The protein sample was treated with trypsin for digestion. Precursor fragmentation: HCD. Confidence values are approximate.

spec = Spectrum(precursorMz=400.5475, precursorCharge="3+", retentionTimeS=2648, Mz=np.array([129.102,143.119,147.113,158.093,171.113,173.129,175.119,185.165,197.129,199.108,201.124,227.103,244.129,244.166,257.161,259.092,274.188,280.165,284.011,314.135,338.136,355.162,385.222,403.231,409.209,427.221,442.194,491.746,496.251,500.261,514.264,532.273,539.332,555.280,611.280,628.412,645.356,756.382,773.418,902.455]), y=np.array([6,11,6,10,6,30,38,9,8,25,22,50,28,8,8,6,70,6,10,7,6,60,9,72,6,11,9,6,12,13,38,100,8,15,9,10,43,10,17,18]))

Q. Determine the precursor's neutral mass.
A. 1198.621 Da, where the mass equals 3 times (m/z − 1.00728).

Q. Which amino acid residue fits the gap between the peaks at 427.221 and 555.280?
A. The separation is 128.059, consistent with glutamine (Q) at residue mass 128.059.

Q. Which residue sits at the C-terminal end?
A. It is arginine (R).

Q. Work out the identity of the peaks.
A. 158.09: y1-NH3; 173.13: a2; 175.12: y1; 199.11: int PE-CO; 201.12: b2; 227.10: int PE; 257.16: y2-NH3; 259.09: int EE; 274.19: y2; 280.17: b3-H2O; 314.14: int SPE; 355.16: int PEQ; 385.22: y3-H2O; 403.23: y3; 409.21: b4-H2O; 427.22: b4; 442.19: int SPEQ; 491.75: y8-NH3^2; 500.26: y8^2; 514.26: y4-H2O; 532.27: y4; 555.28: b5; 645.36: y5; 756.38: y6-NH3; 773.42: y6; 902.46: y7

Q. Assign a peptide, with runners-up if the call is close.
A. LSPEQLEEVR
Chance of being right: 99%

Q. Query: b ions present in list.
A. b2, b4 and b5.

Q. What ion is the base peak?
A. m/z 532.273 is due to y4, that is, the last 4 residues (EEVR), charge 1+.

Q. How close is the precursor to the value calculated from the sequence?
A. Calculated m/z 400.5471 implies an error of +1.1 ppm.